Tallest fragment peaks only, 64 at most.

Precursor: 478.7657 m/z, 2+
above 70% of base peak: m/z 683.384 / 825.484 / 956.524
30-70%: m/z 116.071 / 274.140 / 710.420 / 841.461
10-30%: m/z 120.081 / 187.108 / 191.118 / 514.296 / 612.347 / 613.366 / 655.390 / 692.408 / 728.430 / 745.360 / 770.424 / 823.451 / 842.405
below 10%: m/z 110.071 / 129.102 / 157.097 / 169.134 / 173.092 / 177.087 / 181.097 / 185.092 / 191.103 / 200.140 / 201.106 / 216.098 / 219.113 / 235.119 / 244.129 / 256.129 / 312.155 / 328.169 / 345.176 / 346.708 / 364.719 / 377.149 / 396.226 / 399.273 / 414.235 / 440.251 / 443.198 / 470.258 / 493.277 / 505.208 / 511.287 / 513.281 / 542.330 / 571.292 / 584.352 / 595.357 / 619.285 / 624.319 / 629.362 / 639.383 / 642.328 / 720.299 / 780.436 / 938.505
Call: MPVDKAKAP
Reliability: very strong, 99%
Other possibilities: none
Mods: none
Chemical formula: C42H73N11O12S
Calculated mass: 955.5161 Da
Precursor mass error: +0.8 ppm
Share of listed intensity explained: 55%
Protein's organism: Homo sapiens
Labelled peaks: 825.484: y8; 956.524: p; 841.461: b8; 710.420: y7-18; 116.071: y1; 823.451: b8-18; 728.430: y7; 770.424: b7; 187.108: y2; 328.169: b3; 629.362: y6; 639.383: PVDKAK internal; 642.328: b6; 511.287: PVDKA internal; 201.106: a2; 440.251: PVDK internal; 624.319: b6-18; 571.292: b5; 312.155: PVD internal; 200.140: KA internal; 443.198: b4; 414.235: VDKA internal; 399.273: KAKA internal; 364.719: y7^2+; 244.129: DK internal; 470.258: p-17^2+
Another precursor seems to contribute: SPRTAVAPSA/2 at m/z 478.76, with 177.087: y2; 185.092: b2; 274.140: y3; 345.176: y4; 513.281: b5; 612.347: b6; 683.384: b7; 780.436: b8

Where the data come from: The sample was sourced from Homo sapiens. The sample: material: primary tumor tissue (colon); clinical group: colorectal adenocarcinoma; extract: HLA class I peptides (W6/32 immunoprecipitation). The peptides under study were measured in the absence of a protease digestion step. Which instrument? Orbitrap Ascend.